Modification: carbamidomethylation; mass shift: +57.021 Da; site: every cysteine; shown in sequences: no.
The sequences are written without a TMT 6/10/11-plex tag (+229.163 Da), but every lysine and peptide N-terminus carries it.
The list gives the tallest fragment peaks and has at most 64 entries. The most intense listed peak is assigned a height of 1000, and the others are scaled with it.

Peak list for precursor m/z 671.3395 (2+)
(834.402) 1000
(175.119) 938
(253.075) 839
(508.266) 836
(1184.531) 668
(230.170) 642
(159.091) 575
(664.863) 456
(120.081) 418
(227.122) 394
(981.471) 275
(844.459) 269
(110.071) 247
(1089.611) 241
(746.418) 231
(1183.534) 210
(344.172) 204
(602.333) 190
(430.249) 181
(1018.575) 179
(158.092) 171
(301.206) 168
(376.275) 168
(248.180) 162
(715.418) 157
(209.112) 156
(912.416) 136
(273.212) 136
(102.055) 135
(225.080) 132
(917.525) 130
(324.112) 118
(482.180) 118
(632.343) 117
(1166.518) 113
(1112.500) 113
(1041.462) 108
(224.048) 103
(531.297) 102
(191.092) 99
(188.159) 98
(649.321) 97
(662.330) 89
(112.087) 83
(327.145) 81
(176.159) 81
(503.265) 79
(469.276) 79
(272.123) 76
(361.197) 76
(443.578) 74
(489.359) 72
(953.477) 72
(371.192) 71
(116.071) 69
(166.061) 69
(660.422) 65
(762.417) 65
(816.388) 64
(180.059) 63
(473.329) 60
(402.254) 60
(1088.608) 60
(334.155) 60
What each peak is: y(1) +R 175.119, y(2) +W 361.197, y(3) +F 508.266, y(7) 912.416, y(8) +E 1041.462, b(1) +A 301.206, b(2) +E 430.249, b(3) +T 531.297, b(4) +T 632.343, b(6) +SD 834.402, b(7) +F 981.471, y(1)-NH3 158.092, y(2)-NH3 344.172, b(6)-H2O 816.388, a(1) 273.212, a(2) 402.254, a(7) 953.477, precursor-H2O²⁺ 662.330, int. FW 334.155, imm. E 102.055, imm. R-NH3 112.087, imm. F 120.081, imm. W 159.091, intact tag 230.170
Interpretation: AETTSDFWR (99%)
Molecular formula: C57[13C]4H89N14[15N]O19
Error: +6.0 ppm
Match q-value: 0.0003
From protein: protein-tyrosine-phosphatase (NEMVEDRAFT_v1g230727, A7SQN6)
Measured neutral mass: 1340.664 Da
Order not shown by the fragments: S5-D6

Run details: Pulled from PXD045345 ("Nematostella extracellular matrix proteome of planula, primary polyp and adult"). The analysed material came from Nematostella vectensis. Conditions of this sample: material: decellularized mesoglea (extracellular matrix). Digested with trypsin. Spectra from Q Exactive.